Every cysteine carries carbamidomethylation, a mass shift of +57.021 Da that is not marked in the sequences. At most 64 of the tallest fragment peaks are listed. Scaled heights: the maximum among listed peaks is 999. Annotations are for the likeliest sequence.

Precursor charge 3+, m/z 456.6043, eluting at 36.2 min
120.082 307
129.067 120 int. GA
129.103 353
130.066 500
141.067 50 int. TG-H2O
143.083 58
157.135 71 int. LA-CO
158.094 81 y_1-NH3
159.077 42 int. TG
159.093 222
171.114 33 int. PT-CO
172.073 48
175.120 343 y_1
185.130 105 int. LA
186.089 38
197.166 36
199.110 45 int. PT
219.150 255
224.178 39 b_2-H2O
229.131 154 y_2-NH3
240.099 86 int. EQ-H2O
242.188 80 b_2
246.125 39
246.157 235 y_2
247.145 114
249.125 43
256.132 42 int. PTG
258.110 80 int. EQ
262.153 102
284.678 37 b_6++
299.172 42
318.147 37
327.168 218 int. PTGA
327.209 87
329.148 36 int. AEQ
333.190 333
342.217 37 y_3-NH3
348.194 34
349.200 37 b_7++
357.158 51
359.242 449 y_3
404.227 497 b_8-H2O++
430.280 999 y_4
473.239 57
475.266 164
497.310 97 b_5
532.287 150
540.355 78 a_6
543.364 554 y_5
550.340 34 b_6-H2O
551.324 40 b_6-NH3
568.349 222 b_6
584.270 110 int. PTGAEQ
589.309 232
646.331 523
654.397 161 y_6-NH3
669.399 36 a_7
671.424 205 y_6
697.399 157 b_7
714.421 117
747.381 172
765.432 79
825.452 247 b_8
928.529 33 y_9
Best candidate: KLPTGAEQLALAR - 99%
Mods: none | Monoisotopic mass: 1366.7932 Da | Share of listed intensity explained: 58% | Cleavages seen: 10 of 12 | Taxon: Trichoplusia ni | Measured neutral mass: 1366.791 Da | Residues whose order the peaks leave open: K1-L2, P3-T4

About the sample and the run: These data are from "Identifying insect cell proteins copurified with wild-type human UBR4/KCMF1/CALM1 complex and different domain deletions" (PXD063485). Sampled organism(s): Trichoplusia ni. Experimental condition: strain: High Five cells; material: purified recombinant human UBR4/KCMF1/CALM1 complex with copurified insect proteins; extract: HisTrap affinity and size-exclusion purification. Protein digestion was performed with trypsin. Fragment spectra were generated by HCD and measured on Orbitrap Exploris 480.